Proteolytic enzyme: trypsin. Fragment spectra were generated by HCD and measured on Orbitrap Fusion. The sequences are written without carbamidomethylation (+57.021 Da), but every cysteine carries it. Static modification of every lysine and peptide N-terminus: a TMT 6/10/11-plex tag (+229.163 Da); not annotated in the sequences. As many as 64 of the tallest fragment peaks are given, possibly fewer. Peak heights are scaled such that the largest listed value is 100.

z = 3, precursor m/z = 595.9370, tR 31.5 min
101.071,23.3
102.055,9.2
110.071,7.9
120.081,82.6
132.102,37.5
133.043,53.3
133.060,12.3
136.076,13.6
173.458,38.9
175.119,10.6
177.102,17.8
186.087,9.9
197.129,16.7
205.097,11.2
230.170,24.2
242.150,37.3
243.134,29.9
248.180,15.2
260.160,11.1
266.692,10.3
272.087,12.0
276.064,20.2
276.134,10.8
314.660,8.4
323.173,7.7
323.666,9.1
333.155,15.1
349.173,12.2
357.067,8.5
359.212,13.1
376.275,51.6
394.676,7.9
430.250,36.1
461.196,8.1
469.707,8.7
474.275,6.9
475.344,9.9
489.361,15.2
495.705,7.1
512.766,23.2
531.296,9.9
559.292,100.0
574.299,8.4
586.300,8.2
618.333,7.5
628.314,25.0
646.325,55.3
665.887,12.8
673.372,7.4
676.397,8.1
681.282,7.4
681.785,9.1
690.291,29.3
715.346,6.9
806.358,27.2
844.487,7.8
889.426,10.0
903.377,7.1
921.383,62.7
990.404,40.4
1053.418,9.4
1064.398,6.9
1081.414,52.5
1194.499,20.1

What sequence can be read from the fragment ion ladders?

The precursor's neutral mass is 1784.789 Da, given m/z 595.9370 and charge 3+.

Reading from the N-terminal end, the b series starts at a proton (1.007):
b1 359.212: +358.205 = E with the terminal +229.16
b2 430.250: +71.038 = A
b3 559.292: +129.042 = E
b4 646.325: +87.033 = S
b5 806.358: +160.033 = C(+57.02)
b6 921.383: +115.025 = D
b7 1081.414: +160.031 = C(+57.02)
b8 1194.499: +113.085 = L/I
Interval from the last b ion to the full peptide (MH+ less H2O): 573.29 = unidentified residues

Result: EAESCDCL[573.29], incomplete where a mass is shown. Read L as L or I.

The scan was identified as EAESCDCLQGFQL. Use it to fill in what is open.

QGFQL weighs 573.291, for the gap of 573.29.
Whole peptide: calculated 1784.791 Da, measured 1784.789.

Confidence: very strong, 99%
Annotated peaks: b3 (559.29) | imm(F) (120.08) | b6 (921.38) | b4 (646.33) | imm(C(cam)) (133.04) | b7 (1081.41) | y1 (132.10) | y2-H2O (242.15) | b2 (430.25) | y2-NH3 (243.13) | b5 (806.36) | b4-H2O (628.31) | tag ion (230.17) | imm(Q) (101.07) | int. CD (276.06) | b8 (1194.50) | int. GF-CO (177.10) | int. QGF (333.16) | b1 (359.21) | int. GF (205.10) | y2 (260.16) | int. FQ (276.13) | int. QG (186.09) | a3 (531.30) | a7 (1053.42) | imm(E) (102.06) | a4 (618.33) | b6-H2O (903.38)